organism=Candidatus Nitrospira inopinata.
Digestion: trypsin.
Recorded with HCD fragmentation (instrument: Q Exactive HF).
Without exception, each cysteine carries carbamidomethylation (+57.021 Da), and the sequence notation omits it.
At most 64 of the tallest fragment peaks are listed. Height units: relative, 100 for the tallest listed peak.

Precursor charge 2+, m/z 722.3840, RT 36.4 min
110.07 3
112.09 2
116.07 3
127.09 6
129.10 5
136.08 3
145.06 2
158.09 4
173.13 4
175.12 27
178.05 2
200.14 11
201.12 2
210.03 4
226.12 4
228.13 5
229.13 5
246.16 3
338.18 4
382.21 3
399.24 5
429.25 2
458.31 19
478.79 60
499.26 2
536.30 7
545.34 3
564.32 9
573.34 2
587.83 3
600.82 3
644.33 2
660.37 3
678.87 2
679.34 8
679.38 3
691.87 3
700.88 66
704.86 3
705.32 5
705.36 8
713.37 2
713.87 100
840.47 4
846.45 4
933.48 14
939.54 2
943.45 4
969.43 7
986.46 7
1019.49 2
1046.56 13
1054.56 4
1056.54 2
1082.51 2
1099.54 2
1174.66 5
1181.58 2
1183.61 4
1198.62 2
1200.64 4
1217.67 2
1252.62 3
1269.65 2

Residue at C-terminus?
R = arginine.

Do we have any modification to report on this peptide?
Yes, namely carbamylation on the N-terminus.

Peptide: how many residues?
It has 12 residues.

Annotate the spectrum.
y_1 = 175.12 | y_2 = 246.16 | y_4 = 458.31 | y_5 = 573.34 | y_7^2 = 429.25 | y_8^2 = 478.79 | y_9^2 = 536.30 | y_10 = 1200.64 | y_10^2 = 600.82 | b_1 = 145.06 | b_8 = 986.46 | b_9 = 1099.54 | b_10 = 1198.62 | b_11 = 1269.65 | y_1-17 = 158.09 | y_2-17 = 229.13 | y_7-17 = 840.47 | y_8-17 = 939.54 | y_9-17 = 1054.56 | y_10-17 = 1183.61 | b_2-18 = 226.12 | b_8-17 = 969.43 | b_9-17 = 1082.51 | b_10-17 = 1181.58 | b_11-17 = 1252.62 | parent-18^2 = 713.37 | parent-17^2 = 713.87 | int DVRQ = 499.26 | immonium R-17 = 112.09

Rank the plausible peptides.
(+43.01)-TVEDVRQDLVAR
Conf.: 90%

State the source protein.
Uncharacterized protein (NITINOP_0409, A0A0S4KPX6), residues 98 to 109.

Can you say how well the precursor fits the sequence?
Calc. m/z 722.3812, error +3.9 ppm.

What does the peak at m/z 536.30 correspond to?
m/z 536.30 is labelled y_9^2, which refers to the last 9 residues (DVRQDLVAR), charge 2+.

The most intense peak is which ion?
m/z: 713.87 | Ion: parent-17^2 | Description: the whole peptide after loss of ammonia